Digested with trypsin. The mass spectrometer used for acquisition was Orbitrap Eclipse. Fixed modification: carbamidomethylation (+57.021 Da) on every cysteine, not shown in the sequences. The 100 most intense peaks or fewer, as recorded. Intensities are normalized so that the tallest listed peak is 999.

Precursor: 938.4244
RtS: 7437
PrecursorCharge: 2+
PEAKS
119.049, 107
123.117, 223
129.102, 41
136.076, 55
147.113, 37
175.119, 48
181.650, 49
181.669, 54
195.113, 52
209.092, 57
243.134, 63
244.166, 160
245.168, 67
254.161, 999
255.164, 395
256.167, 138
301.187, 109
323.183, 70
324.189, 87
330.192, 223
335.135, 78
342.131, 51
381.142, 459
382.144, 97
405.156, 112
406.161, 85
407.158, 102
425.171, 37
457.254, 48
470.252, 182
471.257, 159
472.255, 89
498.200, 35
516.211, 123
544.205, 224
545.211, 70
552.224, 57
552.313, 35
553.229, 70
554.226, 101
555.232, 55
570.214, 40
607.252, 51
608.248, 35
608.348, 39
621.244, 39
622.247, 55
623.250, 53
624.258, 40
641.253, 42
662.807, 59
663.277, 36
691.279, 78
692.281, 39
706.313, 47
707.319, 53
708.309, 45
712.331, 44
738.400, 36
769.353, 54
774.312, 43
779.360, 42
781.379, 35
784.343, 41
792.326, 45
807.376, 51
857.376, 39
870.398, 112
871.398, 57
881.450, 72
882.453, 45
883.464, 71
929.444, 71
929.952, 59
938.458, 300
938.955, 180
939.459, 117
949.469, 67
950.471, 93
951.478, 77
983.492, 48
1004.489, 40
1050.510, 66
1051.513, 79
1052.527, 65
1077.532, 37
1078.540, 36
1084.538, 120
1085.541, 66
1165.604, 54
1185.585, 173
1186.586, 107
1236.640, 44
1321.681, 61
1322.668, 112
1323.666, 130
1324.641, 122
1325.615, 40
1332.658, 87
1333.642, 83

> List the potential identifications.
[-17.0265]-QPGDYFTTITSDEHPGK
Estimated probability: 0.85
Other possibilities: [-17.0265]-QPGDYFTTITSDEHGPK - 0.10
The order of two neighbouring residues is in doubt.

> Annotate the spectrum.
129.102 (y1-H2O+), 136.076 (immonium Y), 147.113 (y1+), 209.092 (b2+), 301.187 (y3+), 381.142 (b4+), 382.144 (b4+ M+1), 516.211 (a5+), 544.205 (b5+), 545.211 (b5+ M+1), 663.277 (a6+), 691.279 (b6+), 692.281 (b6+ M+1), 769.353 (y7+), 774.312 (b7-H2O+), 792.326 (b7+), 870.398 (y8+), 871.398 (y8+ M+1), 983.492 (y9+), 1084.538 (y10+), 1085.541 (y10+ M+1), 1185.585 (y11+), 1186.586 (y11+ M+1), 1332.658 (y12+)

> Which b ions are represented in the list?
b2, b4, b5, b6 and b7.

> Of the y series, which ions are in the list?
y1, y3, y7, y8, y9, y10, y11 and y12.

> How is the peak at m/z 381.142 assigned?
The signal at m/z 381.142 is annotated b4+: the first 4 residues (QPGD), charge 1+.